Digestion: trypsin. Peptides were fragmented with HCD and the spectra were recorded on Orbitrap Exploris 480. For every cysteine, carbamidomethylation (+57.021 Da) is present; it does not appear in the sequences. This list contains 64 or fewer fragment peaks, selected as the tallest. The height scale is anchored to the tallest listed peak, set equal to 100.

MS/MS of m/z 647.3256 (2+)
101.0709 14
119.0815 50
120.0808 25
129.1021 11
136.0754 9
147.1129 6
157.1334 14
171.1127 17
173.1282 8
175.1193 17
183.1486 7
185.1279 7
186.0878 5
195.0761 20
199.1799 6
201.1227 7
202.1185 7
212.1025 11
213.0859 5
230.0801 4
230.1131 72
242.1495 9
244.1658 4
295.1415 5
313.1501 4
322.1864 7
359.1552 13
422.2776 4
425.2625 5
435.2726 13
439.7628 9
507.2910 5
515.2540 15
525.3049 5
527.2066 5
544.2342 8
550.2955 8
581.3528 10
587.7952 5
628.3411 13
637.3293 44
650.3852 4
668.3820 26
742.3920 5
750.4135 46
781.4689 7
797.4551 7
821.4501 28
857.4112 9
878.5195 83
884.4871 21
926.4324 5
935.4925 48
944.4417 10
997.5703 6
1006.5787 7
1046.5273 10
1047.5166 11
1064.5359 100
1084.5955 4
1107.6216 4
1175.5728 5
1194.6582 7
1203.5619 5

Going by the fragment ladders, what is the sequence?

The precursor ion at m/z 647.3256 carries charge 2+, so its neutral mass is 1292.637 Da.

Beginning at water plus a proton (19.018), read the y ions from the C-terminus:
y1 175.1193: +156.1015 = R
y2 322.1864: +147.0671 = F
y3 435.2726: +113.0862 = L/I
y4 550.2955: +115.0229 = D
y5 637.3293: +87.0338 = S
y6 750.4135: +113.0842 = L/I
y7 821.4501: +71.0366 = A
y8 935.4925: +114.0424 = N
y9 1064.5359: +129.0434 = E
Gap from the last y ion to MH+: 229.11 = a gap that fits Q + T (order open)

Starting from a proton (1.007), the b series reads from the N-terminus:
b2 230.1131: +229.1058 = a gap that fits Q + T (order open)
b3 359.1552: +129.0421 = E
b5 544.2342: +185.0790 = a gap that fits A + N, or G + Q (order open)

So far the sequence reads (229.1058 Da)ENALSDLFR, with masses in place of the unread parts. I and L are not distinguished.

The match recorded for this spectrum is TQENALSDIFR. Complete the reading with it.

229.1058 = TQ (calculated 229.106)
Calculated mass 1292.636 Da; observed 1292.637 Da.

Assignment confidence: 99%
Labelled peaks: 101.0709 = imm Q, 120.0808 = imm F, 157.1334 = internal AL-CO, 173.1282 = internal LS-CO, 175.1193 = y_1, 185.1279 = internal AL, 186.0878 = internal NA, 201.1227 = internal LS, 202.1185 = a_2, 212.1025 = b_2-H2O, 213.0859 = b_2-NH3, 230.1131 = b_2, 322.1864 = y_2, 359.1552 = b_3, 435.2726 = y_3, 527.2066 = b_5-NH3, 544.2342 = b_5, 550.2955 = y_4, 587.7952 = y_10-H2O²⁺, 637.3293 = y_5, 750.4135 = y_6, 821.4501 = y_7, 935.4925 = y_8, 1046.5273 = y_9-H2O, 1047.5166 = y_9-NH3, 1064.5359 = y_9, 1175.5728 = y_10-NH3
Likely co-fragmented peptide: RADATINDSLSFLDFKK (3+, m/z 647.67): 147.1129 = y_1, 422.2776 = y_3, 515.2540 = b_5, 628.3411 = b_6, 650.3852 = y_5, 797.4551 = y_6, 857.4112 = b_8, 884.4871 = y_7, 944.4417 = b_9, 997.5703 = y_8, 1084.5955 = y_9